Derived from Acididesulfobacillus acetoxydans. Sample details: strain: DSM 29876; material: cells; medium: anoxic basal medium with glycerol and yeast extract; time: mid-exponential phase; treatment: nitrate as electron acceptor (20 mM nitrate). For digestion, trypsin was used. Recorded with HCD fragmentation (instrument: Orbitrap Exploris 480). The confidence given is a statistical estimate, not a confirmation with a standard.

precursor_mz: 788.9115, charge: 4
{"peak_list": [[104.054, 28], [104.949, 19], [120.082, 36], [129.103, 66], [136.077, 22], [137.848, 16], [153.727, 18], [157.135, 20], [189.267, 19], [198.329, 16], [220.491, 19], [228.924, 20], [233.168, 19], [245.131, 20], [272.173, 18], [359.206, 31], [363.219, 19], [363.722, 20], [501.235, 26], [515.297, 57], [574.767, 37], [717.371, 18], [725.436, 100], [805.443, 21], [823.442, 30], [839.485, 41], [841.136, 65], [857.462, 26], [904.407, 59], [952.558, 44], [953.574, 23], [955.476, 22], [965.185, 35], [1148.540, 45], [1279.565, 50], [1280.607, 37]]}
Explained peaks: 359.21 = y3+, 515.30 = y5+, 725.44 = y7+, 363.22 = y7++, 839.49 = y8+, 952.56 = y9+, 245.13 = b2+, 904.41 = b7+, 501.24 = b8++, 1148.54 = b9+, 574.77 = b9++, 1279.57 = b10+, 104.05 = imm(M), 120.08 = imm(F)
Top candidate: IMRQEDMPFMPDGTPIEIVLNPLGVPSR
Assignment confidence: very likely, 90%
Mods: none
Calculated mass: 3151.5868 Da
Share of listed intensity explained: 51%
Backbone bonds with an ion: 10 of 27
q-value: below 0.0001
Organism: Acididesulfobacillus acetoxydans
Measured neutral mass: 3151.617 Da